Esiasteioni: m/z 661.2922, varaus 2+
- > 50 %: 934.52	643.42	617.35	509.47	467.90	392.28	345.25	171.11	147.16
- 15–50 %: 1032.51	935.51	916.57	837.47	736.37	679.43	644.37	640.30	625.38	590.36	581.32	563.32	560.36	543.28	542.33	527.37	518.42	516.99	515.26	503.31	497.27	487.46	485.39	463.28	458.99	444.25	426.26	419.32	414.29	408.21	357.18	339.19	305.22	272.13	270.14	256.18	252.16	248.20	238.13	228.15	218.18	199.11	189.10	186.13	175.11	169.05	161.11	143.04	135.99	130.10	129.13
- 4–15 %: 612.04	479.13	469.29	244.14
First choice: TSTPT(+79.97)GHGASPTK (0.60) / TSTPTGHGAS(+79.97)PTK (0.40)
The fragments leave the site open.
Protein match: Diacylglycerol lipase-alpha (Dagla, Q6WQJ1) | Precursor neutral mass: 1320.570 Da
Assigned peaks for the leading candidate: 467.90 = y10-98^2+, 171.11 = b2-18, 934.52 = y10-98, 147.16 = y1, 345.25 = y3, 560.36 = y6, 272.13 = b3-18, 129.13 = y1-18, 518.42 = y11-98^2+, 837.47 = y9-98, 189.10 = b2, 414.29 = y4-18, 516.99 = y10^2+, 161.11 = a2, 419.32 = y9-98^2+, 625.38 = b6, 248.20 = y2, 679.43 = y7-18, 1032.51 = y10, 503.31 = y5, 527.37 = b6-98

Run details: The sample was taken from Mus musculus. Acquisition was done on Orbitrap Fusion Lumos. Fragment tolerance: 0.5 m/z.